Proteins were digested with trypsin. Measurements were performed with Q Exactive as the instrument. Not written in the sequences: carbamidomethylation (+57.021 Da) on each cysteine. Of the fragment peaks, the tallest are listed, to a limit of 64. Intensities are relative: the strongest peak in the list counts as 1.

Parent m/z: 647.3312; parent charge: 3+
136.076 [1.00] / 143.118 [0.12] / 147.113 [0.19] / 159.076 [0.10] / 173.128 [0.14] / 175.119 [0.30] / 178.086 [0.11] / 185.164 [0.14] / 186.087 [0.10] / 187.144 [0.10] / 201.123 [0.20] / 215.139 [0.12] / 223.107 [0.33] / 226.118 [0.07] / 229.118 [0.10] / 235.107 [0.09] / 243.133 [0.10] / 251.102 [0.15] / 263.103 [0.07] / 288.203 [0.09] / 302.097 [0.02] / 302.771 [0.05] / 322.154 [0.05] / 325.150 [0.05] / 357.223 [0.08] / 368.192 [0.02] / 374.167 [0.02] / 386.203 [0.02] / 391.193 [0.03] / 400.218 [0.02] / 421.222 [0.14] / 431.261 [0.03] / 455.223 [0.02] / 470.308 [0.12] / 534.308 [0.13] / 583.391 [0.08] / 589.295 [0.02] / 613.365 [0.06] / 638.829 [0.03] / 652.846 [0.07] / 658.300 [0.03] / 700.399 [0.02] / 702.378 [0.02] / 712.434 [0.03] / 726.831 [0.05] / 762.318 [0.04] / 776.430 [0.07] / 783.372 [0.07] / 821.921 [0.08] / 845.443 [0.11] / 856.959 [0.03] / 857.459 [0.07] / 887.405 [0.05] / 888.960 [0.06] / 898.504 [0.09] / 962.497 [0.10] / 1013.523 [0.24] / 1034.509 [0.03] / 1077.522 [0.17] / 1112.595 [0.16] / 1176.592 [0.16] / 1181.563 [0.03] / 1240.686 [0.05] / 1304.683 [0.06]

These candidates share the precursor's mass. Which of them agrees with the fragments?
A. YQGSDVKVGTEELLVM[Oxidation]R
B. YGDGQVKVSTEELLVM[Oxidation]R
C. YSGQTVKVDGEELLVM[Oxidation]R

Answer C: YSGQTVKVDGEELLVM[Oxidation]R. Count the b and y ions that match: 6 for A, 6 for B and 14 for C.

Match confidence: very high, 99%
Labelled peaks: y1 175.119, y2 322.154, y3 421.222, y4 534.308, y6 776.430, y8 962.497, y9 1077.522, y10 1176.592, y11 1304.683, y11++ 652.846, y12++ 702.378, y15++ 845.443, y16++ 888.960, b2 251.102, y3-CH4SO 357.223, y4-CH4SO 470.308, y5-CH4SO 583.391, y6-CH4SO 712.434, y9-CH4SO 1013.523, y10-CH4SO 1112.595, y11-CH4SO 1240.686, y16-CH4SO++ 856.959, a2 223.107, int(TV-CO) 173.128, int(GQ) 186.087, int(TV) 201.123, int(EL-CO) 215.139, int(EL) 243.133, int(DGE) 302.097, int(SGQT) 374.167, int(GQTV) 386.203, int(KVDG) 400.218, immonium Y 136.076